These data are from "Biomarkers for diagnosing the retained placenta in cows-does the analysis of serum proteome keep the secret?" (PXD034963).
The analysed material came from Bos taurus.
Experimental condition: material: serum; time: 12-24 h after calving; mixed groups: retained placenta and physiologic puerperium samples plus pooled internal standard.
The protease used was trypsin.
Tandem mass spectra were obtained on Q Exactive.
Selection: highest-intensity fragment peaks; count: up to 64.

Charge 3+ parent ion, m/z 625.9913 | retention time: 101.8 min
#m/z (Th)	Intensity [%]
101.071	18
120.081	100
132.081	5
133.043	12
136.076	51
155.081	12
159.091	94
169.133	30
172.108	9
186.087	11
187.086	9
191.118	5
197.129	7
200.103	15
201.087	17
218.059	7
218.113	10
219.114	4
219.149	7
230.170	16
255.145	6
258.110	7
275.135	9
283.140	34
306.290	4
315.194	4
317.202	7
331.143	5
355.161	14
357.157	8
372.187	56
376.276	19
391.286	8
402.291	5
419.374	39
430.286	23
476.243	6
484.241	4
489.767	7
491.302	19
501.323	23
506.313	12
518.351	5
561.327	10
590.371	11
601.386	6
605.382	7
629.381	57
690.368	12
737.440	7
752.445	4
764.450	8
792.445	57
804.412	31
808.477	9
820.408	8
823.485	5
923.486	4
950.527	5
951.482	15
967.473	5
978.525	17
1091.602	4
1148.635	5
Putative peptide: [+229.1629]-SIAQYWLGC[+57.0215]PVPGQA (high, 99%)
Mods: a TMT 6/10/11-plex tag on the N-terminus and carbamidomethylation on C9
Calculated monoisotopic mass: 1874.9552 Da
Precursor mass error: -1.7 ppm
Explained intensity: 62%
Backbone bonds with an ion: 11 of 14
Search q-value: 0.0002
Source protein: Vitronectin (VTN, Q3ZBS7)
Taxon: Bos taurus
Residues whose order the peaks leave open: C9-V11, Q14-A15
Annotated peaks: 218.113 y2 +QA; 275.135 y3 +G; 372.187 y4 +P; 317.202 b1 +[+229.1629]-S; 430.286 b2 +I; 501.323 b3 +A; 629.381 b4 +Q; 792.445 b5 +Y; 978.525 b6 +W; 1091.602 b7 +L; 1148.635 b8 +G; 200.103 y2-H2O; 201.087 y2-NH3; 258.110 y3-NH3; 355.161 y4-NH3; 402.291 a2; 601.386 a4; 764.450 a5; 950.527 a6; 155.081 internal PG; 169.133 internal PV-CO; 186.087 internal GQ; 197.129 internal PV; 218.059 internal GC[+57.0215]; 283.140 internal PGQ; 331.143 internal LGC[+57.0215]; 357.157 internal C[+57.0215]PV; 101.071 imm. Q; 133.043 imm. C(cam); 136.076 imm. Y; 159.091 imm. W; 230.170 whole tag